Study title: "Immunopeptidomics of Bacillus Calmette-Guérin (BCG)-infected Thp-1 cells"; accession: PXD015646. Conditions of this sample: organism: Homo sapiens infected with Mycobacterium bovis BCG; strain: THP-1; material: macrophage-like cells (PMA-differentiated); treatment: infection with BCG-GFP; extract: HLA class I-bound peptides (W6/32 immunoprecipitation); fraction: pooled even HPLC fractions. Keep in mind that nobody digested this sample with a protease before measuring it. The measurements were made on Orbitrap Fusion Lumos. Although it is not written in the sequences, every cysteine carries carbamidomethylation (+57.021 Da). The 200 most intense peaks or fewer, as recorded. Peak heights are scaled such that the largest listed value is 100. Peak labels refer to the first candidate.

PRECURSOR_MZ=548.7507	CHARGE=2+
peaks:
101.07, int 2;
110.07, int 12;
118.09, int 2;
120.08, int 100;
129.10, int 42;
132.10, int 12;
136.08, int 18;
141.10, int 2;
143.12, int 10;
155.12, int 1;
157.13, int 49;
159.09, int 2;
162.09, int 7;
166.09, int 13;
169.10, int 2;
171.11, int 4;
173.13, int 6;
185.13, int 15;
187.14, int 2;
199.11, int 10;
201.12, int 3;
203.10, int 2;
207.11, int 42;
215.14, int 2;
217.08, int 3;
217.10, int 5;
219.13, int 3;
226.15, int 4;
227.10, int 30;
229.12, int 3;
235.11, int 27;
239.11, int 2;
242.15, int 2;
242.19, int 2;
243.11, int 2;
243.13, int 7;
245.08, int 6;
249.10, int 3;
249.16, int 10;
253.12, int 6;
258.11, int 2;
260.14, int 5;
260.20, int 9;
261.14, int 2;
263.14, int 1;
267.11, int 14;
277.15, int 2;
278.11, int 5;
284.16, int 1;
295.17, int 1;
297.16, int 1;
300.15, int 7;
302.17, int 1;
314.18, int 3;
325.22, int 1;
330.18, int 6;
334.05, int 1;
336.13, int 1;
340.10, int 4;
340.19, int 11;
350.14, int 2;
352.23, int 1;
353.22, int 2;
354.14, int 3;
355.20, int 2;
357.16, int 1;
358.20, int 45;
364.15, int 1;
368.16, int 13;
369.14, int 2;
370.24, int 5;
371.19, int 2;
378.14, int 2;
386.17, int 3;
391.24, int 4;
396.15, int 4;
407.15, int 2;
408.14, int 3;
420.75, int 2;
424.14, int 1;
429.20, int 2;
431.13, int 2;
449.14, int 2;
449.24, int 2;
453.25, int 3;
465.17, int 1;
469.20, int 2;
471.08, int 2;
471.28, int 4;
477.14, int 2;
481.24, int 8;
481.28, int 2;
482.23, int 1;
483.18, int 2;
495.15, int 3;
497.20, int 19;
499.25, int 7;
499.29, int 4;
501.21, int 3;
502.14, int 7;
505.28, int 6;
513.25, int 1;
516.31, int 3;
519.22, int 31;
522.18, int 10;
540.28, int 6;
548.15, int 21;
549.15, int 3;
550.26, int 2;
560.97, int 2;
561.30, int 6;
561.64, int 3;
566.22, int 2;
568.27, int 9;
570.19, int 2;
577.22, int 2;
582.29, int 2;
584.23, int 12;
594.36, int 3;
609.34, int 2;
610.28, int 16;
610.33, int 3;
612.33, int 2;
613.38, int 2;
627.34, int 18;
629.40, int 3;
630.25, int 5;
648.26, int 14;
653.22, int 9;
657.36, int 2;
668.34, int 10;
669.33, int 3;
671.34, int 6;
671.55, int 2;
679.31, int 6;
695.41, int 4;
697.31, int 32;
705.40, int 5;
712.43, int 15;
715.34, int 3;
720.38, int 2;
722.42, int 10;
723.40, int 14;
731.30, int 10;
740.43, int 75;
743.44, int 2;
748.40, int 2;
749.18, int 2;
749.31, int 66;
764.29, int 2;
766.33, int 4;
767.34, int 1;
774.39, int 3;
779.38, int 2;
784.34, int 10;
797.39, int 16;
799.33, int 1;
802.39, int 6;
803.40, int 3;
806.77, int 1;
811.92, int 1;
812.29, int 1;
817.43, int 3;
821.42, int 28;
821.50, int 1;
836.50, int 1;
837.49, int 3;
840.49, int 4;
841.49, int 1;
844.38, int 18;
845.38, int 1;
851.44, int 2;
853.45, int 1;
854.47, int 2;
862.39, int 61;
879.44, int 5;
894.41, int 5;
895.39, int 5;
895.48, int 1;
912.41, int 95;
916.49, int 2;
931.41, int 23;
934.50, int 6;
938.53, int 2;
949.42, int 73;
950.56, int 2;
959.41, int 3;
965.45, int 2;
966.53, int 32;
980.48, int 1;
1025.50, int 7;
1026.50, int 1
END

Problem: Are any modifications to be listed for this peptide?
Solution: The answer is no.

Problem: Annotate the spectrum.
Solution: 166.09 y1 +F, 253.12 y2 +S, 519.22 y4 +HE, 648.26 y5 +E, 749.31 y6 +T, 862.39 y7 +I, 949.42 y8 +S, 235.11 b2 +FS, 449.24 b4 +IT, 715.34 b6 +EH, 844.38 b7 +E, 931.41 b8 +S, 364.15 y3-H2O, 501.21 y4-H2O, 630.25 y5-H2O, 731.30 y6-H2O, 217.10 b2-H2O, 330.18 b3-H2O, 207.11 a2, 284.16 internal SIT-H2O, 302.17 internal SIT, 336.13 internal HES-H2O, 350.14 internal TEH-H2O, 354.14 internal HES, 368.16 internal TEH, 378.14 internal EHE-H2O, 396.15 internal EHE, 481.24 internal ITEH, 483.18 internal EHES, 497.20 internal TEHE, 110.07 Imm-H, 120.08 Imm-F, 845.38 b7+i

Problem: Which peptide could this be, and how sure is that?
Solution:
1. FSITEHESF | firm

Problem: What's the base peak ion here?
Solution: Ion Imm-F is the peak at m/z 120.08: the immonium ion of phenylalanine.

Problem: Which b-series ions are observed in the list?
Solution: b2, b4, b6, b7 and b8.

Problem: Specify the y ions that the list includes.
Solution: y1, y2, y4, y5, y6, y7 and y8.